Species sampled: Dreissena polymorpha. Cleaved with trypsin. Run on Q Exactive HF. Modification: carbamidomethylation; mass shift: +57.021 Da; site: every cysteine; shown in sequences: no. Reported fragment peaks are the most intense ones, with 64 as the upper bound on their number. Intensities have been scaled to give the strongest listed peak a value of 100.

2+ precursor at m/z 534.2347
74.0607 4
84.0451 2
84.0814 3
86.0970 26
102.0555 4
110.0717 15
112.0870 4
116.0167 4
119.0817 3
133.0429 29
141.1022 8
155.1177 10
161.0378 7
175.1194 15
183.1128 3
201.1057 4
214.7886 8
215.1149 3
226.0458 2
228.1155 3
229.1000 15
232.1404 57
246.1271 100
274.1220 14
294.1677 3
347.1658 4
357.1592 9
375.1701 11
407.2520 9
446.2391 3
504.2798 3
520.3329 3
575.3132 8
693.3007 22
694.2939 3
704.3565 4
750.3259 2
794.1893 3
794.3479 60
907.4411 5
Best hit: CLTCSVDGR [very high, 99%]
PTMs: only the fixed ones
Theoretical neutral mass: 1066.4536 Da
Precursor mass error: +1.2 ppm
Backbone bonds with an ion: 7 of 8
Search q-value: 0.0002
Protein: Uncharacterized protein (DPMN_031324, A0A9D4RH80)
Organism: Dreissena polymorpha
Labelled peaks:
* 74.0607 = immonium T
* 86.0970 = immonium L/I
* 112.0870 = immonium R-NH3
* 133.0429 = a1
* 175.1194 = y1
* 215.1149 = y2-NH3
* 232.1404 = y2
* 246.1271 = a2
* 274.1220 = b2
* 347.1658 = y3
* 357.1592 = b3-H2O
* 375.1701 = b3
* 446.2391 = y4
* 693.3007 = y6
* 794.3479 = y7
* 907.4411 = y8